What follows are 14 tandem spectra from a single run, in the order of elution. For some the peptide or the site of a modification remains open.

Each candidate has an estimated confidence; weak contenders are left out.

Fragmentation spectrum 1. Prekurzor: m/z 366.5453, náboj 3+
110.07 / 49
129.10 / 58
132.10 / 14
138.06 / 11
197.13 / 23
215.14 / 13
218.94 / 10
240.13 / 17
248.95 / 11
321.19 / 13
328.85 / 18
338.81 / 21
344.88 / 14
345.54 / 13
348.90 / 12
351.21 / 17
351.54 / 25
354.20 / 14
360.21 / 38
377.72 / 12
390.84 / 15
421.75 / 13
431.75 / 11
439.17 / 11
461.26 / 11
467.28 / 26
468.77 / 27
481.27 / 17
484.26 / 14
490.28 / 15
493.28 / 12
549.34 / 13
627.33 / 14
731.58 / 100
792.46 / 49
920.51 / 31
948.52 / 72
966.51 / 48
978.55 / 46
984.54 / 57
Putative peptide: no reliable match

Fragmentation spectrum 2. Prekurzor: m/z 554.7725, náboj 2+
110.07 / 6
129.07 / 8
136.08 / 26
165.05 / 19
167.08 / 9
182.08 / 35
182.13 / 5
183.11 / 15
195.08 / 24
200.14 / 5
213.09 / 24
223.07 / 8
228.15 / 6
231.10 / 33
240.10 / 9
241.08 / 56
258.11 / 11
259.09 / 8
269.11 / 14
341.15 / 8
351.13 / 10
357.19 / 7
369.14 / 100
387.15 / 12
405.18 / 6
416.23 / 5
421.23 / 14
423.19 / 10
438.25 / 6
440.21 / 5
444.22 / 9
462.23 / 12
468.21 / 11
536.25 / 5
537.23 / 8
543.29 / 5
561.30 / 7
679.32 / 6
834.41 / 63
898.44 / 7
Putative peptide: unassigned

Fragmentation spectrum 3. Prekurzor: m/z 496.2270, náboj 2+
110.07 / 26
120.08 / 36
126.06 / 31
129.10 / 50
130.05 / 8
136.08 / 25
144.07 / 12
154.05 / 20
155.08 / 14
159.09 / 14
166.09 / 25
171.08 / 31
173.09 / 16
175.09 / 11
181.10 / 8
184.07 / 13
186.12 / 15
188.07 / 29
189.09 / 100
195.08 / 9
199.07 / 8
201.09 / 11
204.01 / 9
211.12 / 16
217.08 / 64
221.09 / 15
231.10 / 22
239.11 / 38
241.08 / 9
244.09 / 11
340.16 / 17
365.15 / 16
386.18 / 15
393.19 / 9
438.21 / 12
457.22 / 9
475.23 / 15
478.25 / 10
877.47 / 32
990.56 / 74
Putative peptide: no reliable match

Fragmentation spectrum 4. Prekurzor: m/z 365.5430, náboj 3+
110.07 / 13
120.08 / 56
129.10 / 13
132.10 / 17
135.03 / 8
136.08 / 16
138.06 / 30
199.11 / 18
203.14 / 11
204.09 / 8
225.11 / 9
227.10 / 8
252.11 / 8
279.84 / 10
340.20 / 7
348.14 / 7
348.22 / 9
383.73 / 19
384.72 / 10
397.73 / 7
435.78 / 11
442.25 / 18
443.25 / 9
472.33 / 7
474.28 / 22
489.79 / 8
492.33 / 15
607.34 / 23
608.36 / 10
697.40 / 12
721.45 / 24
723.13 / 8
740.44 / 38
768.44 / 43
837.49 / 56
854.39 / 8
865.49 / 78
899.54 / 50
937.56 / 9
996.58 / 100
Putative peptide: unassigned

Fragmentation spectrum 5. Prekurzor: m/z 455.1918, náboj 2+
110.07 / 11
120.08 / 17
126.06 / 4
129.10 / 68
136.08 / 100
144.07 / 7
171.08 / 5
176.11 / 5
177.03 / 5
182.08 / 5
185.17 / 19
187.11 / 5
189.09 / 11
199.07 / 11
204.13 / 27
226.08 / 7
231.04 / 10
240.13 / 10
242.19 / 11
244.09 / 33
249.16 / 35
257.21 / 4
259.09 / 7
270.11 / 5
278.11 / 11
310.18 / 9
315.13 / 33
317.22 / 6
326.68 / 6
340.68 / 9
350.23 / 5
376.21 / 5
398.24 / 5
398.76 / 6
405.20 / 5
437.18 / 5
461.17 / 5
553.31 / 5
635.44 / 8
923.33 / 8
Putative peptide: not identified

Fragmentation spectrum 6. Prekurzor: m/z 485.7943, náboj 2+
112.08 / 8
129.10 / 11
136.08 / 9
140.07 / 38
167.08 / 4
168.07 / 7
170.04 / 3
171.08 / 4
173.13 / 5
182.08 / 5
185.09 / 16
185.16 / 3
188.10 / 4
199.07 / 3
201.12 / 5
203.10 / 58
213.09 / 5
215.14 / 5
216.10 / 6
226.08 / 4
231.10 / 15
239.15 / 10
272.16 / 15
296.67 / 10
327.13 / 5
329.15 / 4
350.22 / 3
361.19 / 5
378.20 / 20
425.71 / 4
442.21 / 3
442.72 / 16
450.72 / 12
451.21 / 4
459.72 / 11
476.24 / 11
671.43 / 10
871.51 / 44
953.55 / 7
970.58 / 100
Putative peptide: no reliable match

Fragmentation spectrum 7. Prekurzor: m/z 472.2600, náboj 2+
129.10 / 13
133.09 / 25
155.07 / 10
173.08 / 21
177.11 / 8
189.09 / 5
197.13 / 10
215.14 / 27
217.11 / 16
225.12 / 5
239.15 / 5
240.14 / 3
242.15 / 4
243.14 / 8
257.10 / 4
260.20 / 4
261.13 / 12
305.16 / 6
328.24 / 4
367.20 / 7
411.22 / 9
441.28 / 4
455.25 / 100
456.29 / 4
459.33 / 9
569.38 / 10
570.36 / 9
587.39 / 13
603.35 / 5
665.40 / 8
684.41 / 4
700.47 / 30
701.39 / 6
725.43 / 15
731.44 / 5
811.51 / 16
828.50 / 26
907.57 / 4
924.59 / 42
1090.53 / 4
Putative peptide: no reliable match

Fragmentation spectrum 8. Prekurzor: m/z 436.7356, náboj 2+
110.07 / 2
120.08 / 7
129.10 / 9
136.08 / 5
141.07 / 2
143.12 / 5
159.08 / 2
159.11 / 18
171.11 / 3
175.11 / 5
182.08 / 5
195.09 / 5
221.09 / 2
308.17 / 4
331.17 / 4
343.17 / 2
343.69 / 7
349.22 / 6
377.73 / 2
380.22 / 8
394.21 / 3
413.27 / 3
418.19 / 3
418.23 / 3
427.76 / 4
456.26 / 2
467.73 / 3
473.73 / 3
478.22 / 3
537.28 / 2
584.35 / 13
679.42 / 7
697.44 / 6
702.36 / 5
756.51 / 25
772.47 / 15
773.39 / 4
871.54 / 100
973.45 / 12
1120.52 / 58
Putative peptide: unassigned

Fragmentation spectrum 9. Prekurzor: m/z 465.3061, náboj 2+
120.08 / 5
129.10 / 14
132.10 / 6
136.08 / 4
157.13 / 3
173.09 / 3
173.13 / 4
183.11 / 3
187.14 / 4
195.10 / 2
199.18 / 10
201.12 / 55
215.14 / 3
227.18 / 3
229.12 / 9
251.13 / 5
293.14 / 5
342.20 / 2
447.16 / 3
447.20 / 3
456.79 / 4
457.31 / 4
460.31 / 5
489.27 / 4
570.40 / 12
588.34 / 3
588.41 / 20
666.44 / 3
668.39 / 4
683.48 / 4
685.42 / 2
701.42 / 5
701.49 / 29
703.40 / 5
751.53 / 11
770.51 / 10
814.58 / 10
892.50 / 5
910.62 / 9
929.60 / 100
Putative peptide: DLLKSKLL
Probability: 0.70
Could also be: DLIKKSLL, probability 0.15
Annotation under the best match:
132.10	y1
460.31	y4
588.41	y5
701.49	y6
814.58	y7
229.12	b2
342.20	b3
685.42	b6
227.18	y2-H2O
570.40	y5-H2O
683.48	y6-H2O
201.12	a2
456.79	parent-NH3++
929.60	parent
457.31	int(LKSK)

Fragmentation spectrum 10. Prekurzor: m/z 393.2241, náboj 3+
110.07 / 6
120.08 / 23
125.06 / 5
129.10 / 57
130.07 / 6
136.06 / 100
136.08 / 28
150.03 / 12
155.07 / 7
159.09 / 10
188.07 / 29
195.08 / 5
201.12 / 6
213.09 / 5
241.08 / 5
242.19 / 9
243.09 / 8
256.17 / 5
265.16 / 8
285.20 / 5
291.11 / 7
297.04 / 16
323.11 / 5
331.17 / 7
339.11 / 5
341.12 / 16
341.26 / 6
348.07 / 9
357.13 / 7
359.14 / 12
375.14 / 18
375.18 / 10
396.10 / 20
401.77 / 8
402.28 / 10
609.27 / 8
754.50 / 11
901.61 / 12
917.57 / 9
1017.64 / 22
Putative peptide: no reliable match

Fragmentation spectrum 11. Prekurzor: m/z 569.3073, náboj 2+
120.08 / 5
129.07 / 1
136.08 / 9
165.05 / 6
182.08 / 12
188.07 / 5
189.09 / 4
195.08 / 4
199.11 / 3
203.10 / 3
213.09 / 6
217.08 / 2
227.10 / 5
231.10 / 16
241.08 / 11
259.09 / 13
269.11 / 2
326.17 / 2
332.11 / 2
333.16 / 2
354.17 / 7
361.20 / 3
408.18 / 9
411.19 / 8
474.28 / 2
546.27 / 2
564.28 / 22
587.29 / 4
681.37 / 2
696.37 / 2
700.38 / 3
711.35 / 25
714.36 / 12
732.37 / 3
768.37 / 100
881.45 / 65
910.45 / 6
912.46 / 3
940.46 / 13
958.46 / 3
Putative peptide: unidentified
Part of the spectrum fits: EELGFRPEY, charge 2, m/z 570.27; its peaks: y1 182.08, b2 259.09, y3 408.18, y4 564.28, y5 711.35, b6 732.37, y6 768.37, y7 881.45, b8 958.46

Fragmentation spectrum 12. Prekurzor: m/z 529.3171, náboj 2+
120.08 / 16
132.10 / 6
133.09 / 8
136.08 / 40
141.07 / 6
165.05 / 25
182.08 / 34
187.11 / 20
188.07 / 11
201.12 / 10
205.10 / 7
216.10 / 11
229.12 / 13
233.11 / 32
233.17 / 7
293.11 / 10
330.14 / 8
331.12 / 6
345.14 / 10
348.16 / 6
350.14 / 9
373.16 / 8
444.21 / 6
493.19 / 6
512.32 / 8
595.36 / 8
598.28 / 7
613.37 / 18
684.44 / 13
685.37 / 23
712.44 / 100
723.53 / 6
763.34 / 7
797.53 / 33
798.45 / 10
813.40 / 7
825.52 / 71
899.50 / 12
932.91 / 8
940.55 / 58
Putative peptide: RLLETVIDV
Probability: 0.95
Matched intensity: 52%
Cleavages seen: 5 of 8
Order not fixed by the main ion series: R1-E4
Annotation:
233.11	y2
512.32	b4
613.37	b5
712.44	b6
825.52	b7
940.55	b8
595.36	b5-H2O
684.44	a6
797.53	a7
201.12	int(TV)
229.12	int(ID)

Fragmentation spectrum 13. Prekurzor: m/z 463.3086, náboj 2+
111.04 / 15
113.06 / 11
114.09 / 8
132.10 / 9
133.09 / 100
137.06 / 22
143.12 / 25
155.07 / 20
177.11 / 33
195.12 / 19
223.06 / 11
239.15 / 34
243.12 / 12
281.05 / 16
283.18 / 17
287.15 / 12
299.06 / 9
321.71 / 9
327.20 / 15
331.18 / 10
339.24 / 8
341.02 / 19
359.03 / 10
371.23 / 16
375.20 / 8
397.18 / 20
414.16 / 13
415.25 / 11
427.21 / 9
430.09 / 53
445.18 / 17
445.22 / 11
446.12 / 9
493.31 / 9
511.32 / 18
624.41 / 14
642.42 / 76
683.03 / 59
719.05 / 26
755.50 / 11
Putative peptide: KPTLAIIGL
Probability: 0.65
Annotation:
132.10	y1
327.20	b3
511.32	b5
624.41	b6
114.09	y1-H2O
493.31	b5-H2O

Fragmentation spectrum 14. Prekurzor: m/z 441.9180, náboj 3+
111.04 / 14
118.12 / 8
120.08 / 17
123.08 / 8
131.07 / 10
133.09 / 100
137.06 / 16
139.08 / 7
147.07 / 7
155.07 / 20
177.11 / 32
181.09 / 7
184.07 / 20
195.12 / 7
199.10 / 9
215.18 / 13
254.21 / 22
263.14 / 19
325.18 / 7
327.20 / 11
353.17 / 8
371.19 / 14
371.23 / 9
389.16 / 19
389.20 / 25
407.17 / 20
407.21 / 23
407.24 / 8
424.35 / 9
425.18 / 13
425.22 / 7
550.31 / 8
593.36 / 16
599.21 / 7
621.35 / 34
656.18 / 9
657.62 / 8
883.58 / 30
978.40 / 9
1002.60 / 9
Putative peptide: unassigned

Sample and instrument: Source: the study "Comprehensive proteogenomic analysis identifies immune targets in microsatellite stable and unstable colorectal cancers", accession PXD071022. Sample species: Homo sapiens. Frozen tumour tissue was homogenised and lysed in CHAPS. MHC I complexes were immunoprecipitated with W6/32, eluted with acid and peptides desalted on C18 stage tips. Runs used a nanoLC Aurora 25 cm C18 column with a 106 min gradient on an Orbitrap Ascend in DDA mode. Experimental condition: material: primary tumor tissue (colon); clinical group: colorectal signet ring cell carcinoma; extract: HLA class I peptides (W6/32 immunoprecipitation). Enzyme: none (no digestion step). Mass spectrometer used: Orbitrap Ascend.